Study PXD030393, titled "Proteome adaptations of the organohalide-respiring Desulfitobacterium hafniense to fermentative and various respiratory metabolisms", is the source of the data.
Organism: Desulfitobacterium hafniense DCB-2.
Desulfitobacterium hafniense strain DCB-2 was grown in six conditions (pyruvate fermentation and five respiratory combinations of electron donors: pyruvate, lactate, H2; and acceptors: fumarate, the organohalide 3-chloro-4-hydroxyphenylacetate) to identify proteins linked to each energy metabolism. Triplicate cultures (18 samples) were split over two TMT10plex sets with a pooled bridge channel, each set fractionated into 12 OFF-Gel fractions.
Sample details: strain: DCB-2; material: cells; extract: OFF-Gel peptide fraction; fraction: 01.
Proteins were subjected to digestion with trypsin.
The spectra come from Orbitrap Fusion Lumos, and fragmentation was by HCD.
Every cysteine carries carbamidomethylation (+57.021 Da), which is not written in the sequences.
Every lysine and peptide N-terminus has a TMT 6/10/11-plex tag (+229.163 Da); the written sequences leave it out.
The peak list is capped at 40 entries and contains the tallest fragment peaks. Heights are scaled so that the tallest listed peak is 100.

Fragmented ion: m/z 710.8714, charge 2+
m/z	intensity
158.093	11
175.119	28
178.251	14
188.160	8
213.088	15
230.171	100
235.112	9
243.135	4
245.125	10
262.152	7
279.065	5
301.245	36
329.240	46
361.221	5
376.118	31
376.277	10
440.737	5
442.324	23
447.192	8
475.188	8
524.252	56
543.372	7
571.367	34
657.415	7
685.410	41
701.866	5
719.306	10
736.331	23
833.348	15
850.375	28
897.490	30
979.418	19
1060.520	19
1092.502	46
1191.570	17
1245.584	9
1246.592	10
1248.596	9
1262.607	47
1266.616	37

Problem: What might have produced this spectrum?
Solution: VLENPDM(+31.99)VSR [very likely]

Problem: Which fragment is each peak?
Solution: 158.09 [y1-NH3]; 175.12 [y1]; 213.09 [PD internal]; 230.17 [tag ion]; 243.14 [LE internal]; 245.13 [y2-NH3]; 262.15 [y2]; 279.07 [DM(+31.99) internal]; 301.25 [a1]; 329.24 [b1]; 361.22 [y3]; 376.12 [PDM(+31.99) internal]; 442.32 [b2]; 475.19 [PDM(+31.99)V internal]; 524.25 [y4]; 543.37 [a3]; 571.37 [b3]; 657.42 [a4]; 685.41 [b4]; 701.87 [p-H2O++]; 719.31 [y6-NH3]; 736.33 [y6]; 833.35 [y7-NH3]; 850.38 [y7]; 897.49 [b6]; 979.42 [y8]; 1060.52 [b7]; 1092.50 [y9]

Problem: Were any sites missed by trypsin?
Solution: There are none.

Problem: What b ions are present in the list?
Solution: b1, b2, b3, b4, b6 and b7.

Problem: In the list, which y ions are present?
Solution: y1, y2, y3, y4, y6, y7, y8 and y9.

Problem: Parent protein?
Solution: Flotillin-like protein FloA (floA, B8FYJ9), residues 195 to 204.